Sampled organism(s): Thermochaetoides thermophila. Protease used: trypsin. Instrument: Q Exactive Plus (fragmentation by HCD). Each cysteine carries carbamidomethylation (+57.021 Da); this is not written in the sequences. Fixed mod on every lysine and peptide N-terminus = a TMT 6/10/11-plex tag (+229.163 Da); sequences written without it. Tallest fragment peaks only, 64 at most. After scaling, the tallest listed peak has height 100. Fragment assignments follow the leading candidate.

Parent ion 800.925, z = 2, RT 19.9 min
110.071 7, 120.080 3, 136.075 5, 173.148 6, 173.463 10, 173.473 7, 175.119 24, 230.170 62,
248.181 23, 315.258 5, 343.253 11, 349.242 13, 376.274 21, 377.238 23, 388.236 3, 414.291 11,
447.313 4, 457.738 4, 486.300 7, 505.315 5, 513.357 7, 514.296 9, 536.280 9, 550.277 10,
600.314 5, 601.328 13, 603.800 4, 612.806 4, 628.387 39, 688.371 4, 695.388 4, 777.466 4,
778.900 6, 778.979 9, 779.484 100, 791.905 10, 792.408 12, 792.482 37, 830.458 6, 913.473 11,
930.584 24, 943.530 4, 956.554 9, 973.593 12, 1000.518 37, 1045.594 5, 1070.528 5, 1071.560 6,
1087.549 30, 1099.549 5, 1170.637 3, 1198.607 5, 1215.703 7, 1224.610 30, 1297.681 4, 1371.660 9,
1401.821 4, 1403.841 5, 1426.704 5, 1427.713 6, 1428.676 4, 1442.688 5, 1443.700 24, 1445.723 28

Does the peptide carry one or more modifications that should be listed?
Negative.

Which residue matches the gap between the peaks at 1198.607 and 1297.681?
Delta = 99.074; match: valine (V) (residue mass 99.068).

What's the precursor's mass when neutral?
Mass (neutral) 1599.835 Da, computed as (m/z − 1.00728) × 2.

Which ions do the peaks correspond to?
110.071 Imm-H | 120.080 Imm-F | 175.119 y1+ | 230.170 whole tag | 349.242 a1+ | 377.238 b1+ | 486.300 a2+ | 514.296 b2+ | 550.277 b7++ | 601.328 b3+ | 603.800 y10-H2O++ | 612.806 y10++ | 688.371 y5+ | 792.408 parent-NH3++ | 913.473 b6+ | 1000.518 y8+ | 1070.528 y9-NH3+ | 1071.560 a7+ | 1087.549 y9+ | 1099.549 b7+ | 1198.607 b8+ | 1224.610 y10+ | 1297.681 b9+

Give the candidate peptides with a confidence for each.
FHSPTNWVVER
Probability: 0.99

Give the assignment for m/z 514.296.
At m/z 514.296 the ion is b2+, which denotes the first 2 residues (FH), charge 1+.

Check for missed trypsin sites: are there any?
No, none.

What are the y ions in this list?
y1, y5, y8, y9 and y10.

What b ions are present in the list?
b1, b2, b3, b6, b7, b8 and b9.